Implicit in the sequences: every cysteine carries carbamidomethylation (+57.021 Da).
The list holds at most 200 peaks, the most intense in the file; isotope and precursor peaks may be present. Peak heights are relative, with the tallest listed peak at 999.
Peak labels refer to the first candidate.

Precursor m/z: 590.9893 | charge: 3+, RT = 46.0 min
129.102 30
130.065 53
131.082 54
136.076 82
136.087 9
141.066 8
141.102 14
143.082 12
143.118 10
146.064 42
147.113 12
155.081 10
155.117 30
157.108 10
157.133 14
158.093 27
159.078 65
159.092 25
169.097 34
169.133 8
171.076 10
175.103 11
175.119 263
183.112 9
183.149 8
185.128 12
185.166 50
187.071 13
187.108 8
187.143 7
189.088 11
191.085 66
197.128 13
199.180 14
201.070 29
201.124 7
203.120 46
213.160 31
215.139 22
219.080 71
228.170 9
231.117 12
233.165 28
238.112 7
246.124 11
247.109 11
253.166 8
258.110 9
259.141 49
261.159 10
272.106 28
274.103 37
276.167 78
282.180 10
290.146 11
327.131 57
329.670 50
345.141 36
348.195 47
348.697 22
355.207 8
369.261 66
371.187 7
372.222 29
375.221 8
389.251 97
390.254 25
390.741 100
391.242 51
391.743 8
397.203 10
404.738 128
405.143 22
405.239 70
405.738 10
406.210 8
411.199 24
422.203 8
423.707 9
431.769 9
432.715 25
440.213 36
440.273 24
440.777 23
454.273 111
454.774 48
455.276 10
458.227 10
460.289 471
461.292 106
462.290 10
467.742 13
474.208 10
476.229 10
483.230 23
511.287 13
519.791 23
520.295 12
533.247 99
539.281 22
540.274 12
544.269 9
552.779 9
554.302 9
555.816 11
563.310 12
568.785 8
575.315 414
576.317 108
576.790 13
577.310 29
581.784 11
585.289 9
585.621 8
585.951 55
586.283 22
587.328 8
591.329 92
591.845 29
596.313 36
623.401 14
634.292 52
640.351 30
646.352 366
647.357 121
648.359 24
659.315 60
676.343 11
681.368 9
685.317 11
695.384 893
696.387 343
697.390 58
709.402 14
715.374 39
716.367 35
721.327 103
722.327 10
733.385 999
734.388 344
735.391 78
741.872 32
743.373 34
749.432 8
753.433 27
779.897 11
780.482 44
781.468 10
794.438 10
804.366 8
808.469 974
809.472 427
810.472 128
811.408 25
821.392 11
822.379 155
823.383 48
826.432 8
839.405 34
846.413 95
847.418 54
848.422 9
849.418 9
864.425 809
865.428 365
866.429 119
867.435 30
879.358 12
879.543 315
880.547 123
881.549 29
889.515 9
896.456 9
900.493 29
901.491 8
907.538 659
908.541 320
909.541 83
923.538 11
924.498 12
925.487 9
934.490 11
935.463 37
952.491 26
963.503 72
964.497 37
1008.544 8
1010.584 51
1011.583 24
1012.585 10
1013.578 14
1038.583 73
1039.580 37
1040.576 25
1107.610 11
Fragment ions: 175.12 (y1); 276.17 (y2); 389.25 (y3); 460.29 (y4); 575.32 (y5); 646.35 (y6); 733.39 (y7); 864.43 (y8); 432.72 (y8++); 963.50 (y9); 213.16 (b2); 369.26 (b3); 695.38 (b7); 348.20 (b7++); 808.47 (b8); 404.74 (b8++); 907.54 (b9); 454.27 (b9++); 1038.58 (b10); 519.79 (b10++); 563.31 (b11++); 157.11 (y1-H2O); 158.09 (y1-NH3); 259.14 (y2-NH3); 372.22 (y3-NH3); 715.37 (y7-H2O); 846.41 (y8-H2O); 423.71 (y8-H2O++); 253.17 (b5-H2O++); 1107.61 (b11-H2O); 554.30 (b11-H2O++); 185.17 (a2); 879.54 (a9); 1010.58 (a10); 131.08 (int SA-CO); 141.07 (int SA-H2O); 155.08 (int PG); 157.13 (int AL-CO); 159.08 (int SA); 185.13 (int AL); 187.07 (int AD); 187.14 (int LT-CO); 191.09 (int MS-CO); 197.13 (int LT-H2O); 201.07 (int MS-H2O); 203.12 (int VM-CO); 215.14 (int LT); 219.08 (int MS); 231.12 (int VM); 258.11 (int ADA); 274.10 (int SAD); 327.13 (int PGGD); 345.14 (int SADA); 405.14 (int MSAD); 440.21 (int PGGDL); 539.28 (int PGGDLV); 348.70 (b7++ isotope); 390.25 (y3 isotope); 405.24 (b8++ isotope); 405.74 (b8++ 2nd isotope); 454.77 (b9++ isotope); 455.28 (b9++ 2nd isotope); 461.29 (y4 isotope); 520.30 (b10++ isotope); 576.32 (y5 isotope); 647.36 (y6 isotope); 648.36 (y6 2nd isotope); 696.39 (b7 isotope); 697.39 (b7 2nd isotope); 734.39 (y7 isotope); 735.39 (y7 2nd isotope); 809.47 (b8 isotope); 810.47 (b8 2nd isotope); 847.42 (y8-H2O isotope); 848.42 (y8-H2O 2nd isotope); 849.42 (y8-H2O 3rd isotope); 865.43 (y8 isotope); 866.43 (y8 2nd isotope); 867.44 (y8 3rd isotope); 880.55 (a9 isotope); 881.55 (a9 2nd isotope); 908.54 (b9 isotope); 909.54 (b9 2nd isotope); 1011.58 (a10 isotope); 1012.59 (a10 2nd isotope); 1039.58 (b10 isotope); 1040.58 (b10 2nd isotope)
Plausible peptides: {"VLRPGGDLVMSADALTR": "99%"}
PTMs: none
Calculated monoisotopic mass: 1769.9458 Da
Mass error: +0.2 ppm
Share of listed intensity explained: 82%
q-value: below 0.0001
Source protein: Methyltransferase type 11 domain-containing protein (FRAAL1250, Q0RRA9)
Location: 122-138
Taxon: Frankia alni
Neutral mass: 1769.946 Da
Order taken from the database: V1-L2, P4-D7
Probably co-isolated: QYIRDYLTSTGWDR, charge 3, m/z 591.96; its peaks: 290.15 (y2); 476.23 (y3); 533.25 (y4); 634.29 (y5); 676.34 (b5); 721.33 (y6); 822.38 (y7); 839.41 (b6); 935.46 (y8); 952.49 (b7)

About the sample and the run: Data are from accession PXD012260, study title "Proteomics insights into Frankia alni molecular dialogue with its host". The material is from Frankia alni ACN14a. Recorded for this sample: strain: ACN14a. Digest: trypsin. Spectra from Q Exactive.